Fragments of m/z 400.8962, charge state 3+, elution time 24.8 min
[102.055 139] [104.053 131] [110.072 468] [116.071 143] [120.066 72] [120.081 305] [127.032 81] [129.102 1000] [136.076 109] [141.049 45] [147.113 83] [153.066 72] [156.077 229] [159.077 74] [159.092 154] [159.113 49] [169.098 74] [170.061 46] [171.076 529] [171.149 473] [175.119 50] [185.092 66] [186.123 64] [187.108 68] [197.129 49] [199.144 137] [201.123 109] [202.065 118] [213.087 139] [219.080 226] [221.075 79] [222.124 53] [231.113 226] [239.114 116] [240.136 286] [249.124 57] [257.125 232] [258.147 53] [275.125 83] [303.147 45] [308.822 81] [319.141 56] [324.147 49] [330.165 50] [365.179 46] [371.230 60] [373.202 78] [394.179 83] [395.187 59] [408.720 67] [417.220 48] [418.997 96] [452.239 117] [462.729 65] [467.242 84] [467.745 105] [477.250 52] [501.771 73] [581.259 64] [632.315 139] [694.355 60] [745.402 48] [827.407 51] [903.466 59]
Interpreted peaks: {"y1": 156.077, "y2": 319.141, "y5": 632.315, "y6": 745.402, "y6^2": 373.202, "y7^2": 408.720, "y8": 903.466, "y8^2": 452.239, "y9^2": 501.771, "b2": 199.144, "a2": 171.149, "int VSA-18": 240.136, "int VSA": 258.147, "int VSAL": 371.230, "immonium H": 110.072, "immonium Y": 136.076}
Peptide call: VVVSALGKQYH
Est. probability: 0.99
Could also be: none
Modifications: none | Error: +0.4 ppm | Intensity explained: 30% | Cleavages seen: 7 of 10 | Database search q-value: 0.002 | Protein match: Hemoglobin beta-A chain (A0A0E3M5Q0) | Location: 137-147 | Precursor neutral mass: 1199.667 Da

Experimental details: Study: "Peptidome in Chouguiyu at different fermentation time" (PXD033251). Organism of origin: Siniperca chuatsi. Sample details: material: fermented fish (Chouguiyu); treatment: spontaneous fermentation; time: 8 days fermentation; extract: peptide extract (0.01 M HCl, ethanol deproteinised). Data were acquired on peptides that had not been treated with a protease. Fragmentation was carried out by HCD, with Q Exactive HF as the instrument.